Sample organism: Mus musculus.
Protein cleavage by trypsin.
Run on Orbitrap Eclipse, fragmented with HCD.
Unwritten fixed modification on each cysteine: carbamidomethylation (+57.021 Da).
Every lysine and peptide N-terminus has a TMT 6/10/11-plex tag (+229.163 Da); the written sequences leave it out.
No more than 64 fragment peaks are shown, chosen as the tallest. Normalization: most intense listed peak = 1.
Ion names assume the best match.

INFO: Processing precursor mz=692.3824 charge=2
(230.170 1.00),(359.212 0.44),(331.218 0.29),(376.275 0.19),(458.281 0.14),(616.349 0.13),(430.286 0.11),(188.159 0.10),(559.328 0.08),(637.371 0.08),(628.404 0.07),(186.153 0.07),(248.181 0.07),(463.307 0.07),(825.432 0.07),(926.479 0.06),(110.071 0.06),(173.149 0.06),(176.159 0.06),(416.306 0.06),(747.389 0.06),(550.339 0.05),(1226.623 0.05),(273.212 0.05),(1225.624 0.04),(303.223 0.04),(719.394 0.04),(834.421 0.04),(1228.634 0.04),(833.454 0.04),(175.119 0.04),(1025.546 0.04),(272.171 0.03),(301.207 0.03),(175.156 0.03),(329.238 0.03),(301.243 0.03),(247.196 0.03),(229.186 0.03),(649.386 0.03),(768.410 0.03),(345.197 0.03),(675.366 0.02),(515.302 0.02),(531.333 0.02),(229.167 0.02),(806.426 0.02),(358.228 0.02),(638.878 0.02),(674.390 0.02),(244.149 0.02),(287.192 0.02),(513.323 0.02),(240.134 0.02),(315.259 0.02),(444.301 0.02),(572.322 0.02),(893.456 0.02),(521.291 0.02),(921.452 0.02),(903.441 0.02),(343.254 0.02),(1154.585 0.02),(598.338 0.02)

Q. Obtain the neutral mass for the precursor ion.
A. 1382.750 Da, i.e. (m/z − 1.00728) × 2.

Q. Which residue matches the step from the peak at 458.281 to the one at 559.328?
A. The residue mass of threonine (T) is 101.048, which matches the gap of 101.047.

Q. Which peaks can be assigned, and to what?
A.
mz,ion
376.275,y1
463.307,y2
550.339,y3
637.371,y4
768.410,y5
825.432,y6
926.479,y7
1025.546,y8
359.212,b1
458.281,b2
559.328,b3
616.349,b4
747.389,b5
834.421,b6
921.452,b7
598.338,b4-H2O
903.441,b7-H2O
331.218,a1
430.286,a2
531.333,a3
719.394,a5
806.426,a6
893.456,a7
230.170,tag ion

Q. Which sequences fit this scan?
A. EVTGMSSSK
How sure: 0.99

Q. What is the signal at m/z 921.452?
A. It is b7 at m/z 921.452: the first 7 residues (EVTGMSS), charge 1+.